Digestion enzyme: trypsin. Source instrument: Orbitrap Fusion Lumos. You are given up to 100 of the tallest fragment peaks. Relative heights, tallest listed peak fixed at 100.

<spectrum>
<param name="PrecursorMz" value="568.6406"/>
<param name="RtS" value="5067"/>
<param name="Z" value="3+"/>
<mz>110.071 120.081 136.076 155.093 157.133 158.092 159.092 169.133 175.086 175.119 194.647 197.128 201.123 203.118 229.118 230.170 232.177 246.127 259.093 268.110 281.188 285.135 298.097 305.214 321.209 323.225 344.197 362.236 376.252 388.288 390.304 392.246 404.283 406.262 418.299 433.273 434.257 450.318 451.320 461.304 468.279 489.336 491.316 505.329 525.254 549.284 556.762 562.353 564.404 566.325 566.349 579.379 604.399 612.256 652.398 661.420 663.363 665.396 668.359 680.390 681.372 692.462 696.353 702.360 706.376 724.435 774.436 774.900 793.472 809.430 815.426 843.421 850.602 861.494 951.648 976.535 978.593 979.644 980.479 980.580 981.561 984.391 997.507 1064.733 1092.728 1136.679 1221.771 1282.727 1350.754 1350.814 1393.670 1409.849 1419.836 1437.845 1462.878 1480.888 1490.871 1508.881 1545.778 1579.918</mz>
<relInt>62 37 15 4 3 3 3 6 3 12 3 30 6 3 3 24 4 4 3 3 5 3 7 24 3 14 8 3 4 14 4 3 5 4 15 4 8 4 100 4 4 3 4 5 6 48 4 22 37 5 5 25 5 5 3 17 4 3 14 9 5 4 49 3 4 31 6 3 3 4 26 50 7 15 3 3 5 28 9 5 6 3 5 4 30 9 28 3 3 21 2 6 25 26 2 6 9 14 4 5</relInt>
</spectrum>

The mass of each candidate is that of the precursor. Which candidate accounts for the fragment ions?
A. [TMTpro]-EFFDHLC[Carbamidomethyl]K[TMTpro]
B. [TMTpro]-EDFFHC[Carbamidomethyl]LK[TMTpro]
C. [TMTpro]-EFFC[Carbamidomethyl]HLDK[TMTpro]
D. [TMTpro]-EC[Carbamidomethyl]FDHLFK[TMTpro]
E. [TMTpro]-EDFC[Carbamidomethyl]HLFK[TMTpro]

B fits best. Matches (b and y ions) = 7 for A, 9 for B, 4 for C, 2 for D and 4 for E.

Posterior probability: 0.99
Ion assignments: 451.32 [y_1], 564.40 [y_2], 724.44 [y_3], 861.49 [y_4], 434.26 [b_1], 549.28 [b_2], 696.35 [b_3], 843.42 [b_4], 980.48 [b_5], 406.26 [a_1], 668.36 [a_3], 815.43 [a_4], 110.07 [immonium H], 120.08 [immonium F], 305.21 [tag ion]